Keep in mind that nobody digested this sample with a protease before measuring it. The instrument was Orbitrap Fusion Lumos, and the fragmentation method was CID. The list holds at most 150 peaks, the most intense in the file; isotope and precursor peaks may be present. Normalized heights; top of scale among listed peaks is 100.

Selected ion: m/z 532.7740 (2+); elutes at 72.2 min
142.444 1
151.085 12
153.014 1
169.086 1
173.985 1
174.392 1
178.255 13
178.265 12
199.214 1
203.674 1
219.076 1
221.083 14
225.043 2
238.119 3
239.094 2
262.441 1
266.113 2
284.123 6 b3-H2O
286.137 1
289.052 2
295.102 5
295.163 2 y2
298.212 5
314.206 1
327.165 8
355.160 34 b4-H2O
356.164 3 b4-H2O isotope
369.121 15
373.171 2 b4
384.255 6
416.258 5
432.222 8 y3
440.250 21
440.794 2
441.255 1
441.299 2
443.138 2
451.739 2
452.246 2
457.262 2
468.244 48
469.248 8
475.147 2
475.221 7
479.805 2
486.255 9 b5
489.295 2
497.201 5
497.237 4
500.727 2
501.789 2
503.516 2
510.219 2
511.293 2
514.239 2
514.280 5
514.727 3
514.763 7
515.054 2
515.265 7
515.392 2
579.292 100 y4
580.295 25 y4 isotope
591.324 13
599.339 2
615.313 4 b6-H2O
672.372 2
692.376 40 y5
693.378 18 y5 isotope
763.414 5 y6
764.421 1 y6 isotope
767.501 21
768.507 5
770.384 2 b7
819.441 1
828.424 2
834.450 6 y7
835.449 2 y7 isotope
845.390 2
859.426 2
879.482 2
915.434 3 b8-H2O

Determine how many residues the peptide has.
Residues: 9.

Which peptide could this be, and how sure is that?
ETAAIFHYL, 0.99

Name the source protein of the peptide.
Serine/threonine-protein kinase ATR (ATR, Q13535), residues 1229 to 1237.

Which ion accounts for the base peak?
The annotation at m/z 579.292 is y4, which stands for the last 4 residues (FHYL), charge 1+.

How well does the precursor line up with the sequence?
The m/z calculates to 532.7742, so the error is -0.4 ppm.

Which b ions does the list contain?
b4, b5 and b7.